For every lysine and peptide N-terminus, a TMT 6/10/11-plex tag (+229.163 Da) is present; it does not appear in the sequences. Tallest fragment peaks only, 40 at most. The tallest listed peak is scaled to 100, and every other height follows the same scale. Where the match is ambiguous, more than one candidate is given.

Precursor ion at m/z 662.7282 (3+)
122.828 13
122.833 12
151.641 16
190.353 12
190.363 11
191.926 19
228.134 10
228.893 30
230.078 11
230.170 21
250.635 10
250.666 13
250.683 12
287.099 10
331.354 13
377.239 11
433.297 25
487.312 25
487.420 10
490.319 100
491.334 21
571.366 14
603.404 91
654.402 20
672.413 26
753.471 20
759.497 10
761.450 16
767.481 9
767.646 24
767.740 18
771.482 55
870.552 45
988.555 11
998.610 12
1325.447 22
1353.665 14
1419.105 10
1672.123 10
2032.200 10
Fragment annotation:
y2+	433.297
y3+	490.319
y4+	603.404
y6+	759.497
b3+	571.366
b4+	672.413
b5+	771.482
b6+	870.552
b7+	998.610
b4-H2O+	654.402
b5-H2O+	753.471
int(VQ)	228.134
int(ND)	230.078
int(NDG)	287.099
cleaved tag	230.170
Possible sequences:
* ELVTVVQNDGVLGGK, 99%
Modified residues: only the fixed ones; Calculated mass: 1985.1563 Da; Explained intensity: 56%; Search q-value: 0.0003; Protein: Pyruvate kinase (pyk, A0A7Y7UHL5); Protein's organism: Lacticaseibacillus rhamnosus; Precursor neutral mass: 1985.163 Da; Residues the ladder does not order: E1-V3, N8-D9, G10-V11, G14-K15

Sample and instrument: Organism: Lacticaseibacillus rhamnosus. The study compares the proteomes of naturally secreted extracellular vesicles (EVs) and artificially generated cell-derived vesicles (CDVs) from a water kefir isolate of Lactobacillus rhamnosus. The vesicle types were also compared in antioxidant and anti-inflammatory cell assays. Six samples were TMT 6-plex labelled and pooled into one LC-MS/MS run. Recorded for this sample: strain: BS-Pro-8 (KCTC 15876BP); material: bacterial vesicles (extracellular vesicles and cell-derived vesicles, pooled); method: TMT 6-plex, nano-LC C18, Orbitrap Exploris 480; tmt channels: extracellular vesicles and cell-derived vesicles. Digest: trypsin. Precursor fragmentation: HCD.